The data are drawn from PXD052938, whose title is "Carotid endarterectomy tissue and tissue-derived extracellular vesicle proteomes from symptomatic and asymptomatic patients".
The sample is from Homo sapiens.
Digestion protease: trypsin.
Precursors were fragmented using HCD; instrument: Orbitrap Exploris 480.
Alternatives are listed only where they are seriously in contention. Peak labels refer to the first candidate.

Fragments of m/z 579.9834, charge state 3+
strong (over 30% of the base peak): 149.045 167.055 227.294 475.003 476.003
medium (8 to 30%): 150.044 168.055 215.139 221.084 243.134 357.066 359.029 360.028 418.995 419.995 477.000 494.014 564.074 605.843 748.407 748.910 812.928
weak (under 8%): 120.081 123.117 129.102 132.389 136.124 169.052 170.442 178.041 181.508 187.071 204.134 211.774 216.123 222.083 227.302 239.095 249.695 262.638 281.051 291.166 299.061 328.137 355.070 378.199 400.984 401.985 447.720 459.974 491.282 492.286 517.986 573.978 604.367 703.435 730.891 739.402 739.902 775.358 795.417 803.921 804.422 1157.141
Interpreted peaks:
120.081  immonium F
129.102  y1-H2O
204.134  y2
215.139  a2
243.134  b2
291.166  y3
378.199  y4
491.282  y5
573.978  precursor-H2O^3
604.367  y6
703.435  y7
739.402  y14-H2O^2
739.902  y14-NH3^2
748.407  y14^2
748.910  y14^2 iso1
775.358  b7
803.921  y15-H2O^2
804.422  y15-NH3^2
812.928  y15^2
Best match: IEEGVPQFLVLISSGK with a sodium ion in place of a proton (+21.982 Da) (unlocalised)
Conf.: fairly confident, 90%
Protein's organism: Homo sapiens
Observed mass: 1736.928 Da